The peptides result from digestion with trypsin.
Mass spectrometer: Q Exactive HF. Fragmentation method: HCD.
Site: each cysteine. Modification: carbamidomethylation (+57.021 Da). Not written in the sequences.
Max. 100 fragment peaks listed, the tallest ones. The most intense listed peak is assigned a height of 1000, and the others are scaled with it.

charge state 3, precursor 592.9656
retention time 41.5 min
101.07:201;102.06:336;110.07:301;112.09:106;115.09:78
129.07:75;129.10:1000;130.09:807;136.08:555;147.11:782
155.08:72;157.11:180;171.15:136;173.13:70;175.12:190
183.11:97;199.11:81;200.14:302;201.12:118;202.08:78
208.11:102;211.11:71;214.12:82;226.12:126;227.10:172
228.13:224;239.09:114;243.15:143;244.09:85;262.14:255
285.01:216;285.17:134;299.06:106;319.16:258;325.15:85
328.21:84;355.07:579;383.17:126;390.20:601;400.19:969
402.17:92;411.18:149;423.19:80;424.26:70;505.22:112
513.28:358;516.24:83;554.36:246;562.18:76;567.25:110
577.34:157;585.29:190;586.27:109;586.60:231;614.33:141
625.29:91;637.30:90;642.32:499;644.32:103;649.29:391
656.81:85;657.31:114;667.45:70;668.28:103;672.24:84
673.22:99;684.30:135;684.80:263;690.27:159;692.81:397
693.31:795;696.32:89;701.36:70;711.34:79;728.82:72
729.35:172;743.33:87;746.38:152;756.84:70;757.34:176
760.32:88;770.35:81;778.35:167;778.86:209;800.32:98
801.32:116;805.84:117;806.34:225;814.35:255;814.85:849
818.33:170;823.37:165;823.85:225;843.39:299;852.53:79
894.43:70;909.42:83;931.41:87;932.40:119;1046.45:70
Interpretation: KVVNIINAM[+15.9949]EPEM[+15.9949]EK, 90%
Mods: oxidation on M9 and oxidation on M13; Elemental formula: C75H129N19O26S2; Error: -2.7 ppm; Share of listed intensity explained: 22%; Cleavages seen: 6 of 14; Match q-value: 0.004; Measured neutral mass: 1775.875 Da
Ion assignments: imm E at 102.06; y1-H2O at 129.10; y1-NH3 at 130.09; y1 at 147.11; y5^2+ at 325.15; y3 at 423.19; b4-NH3 at 424.26; b5 at 554.36; y5-CH4SO at 585.29; y5 at 649.29; b6 at 667.45; y6-H2O at 760.32; b8 at 852.53; y8-CH4SO at 932.40; y9-CH4SO at 1046.45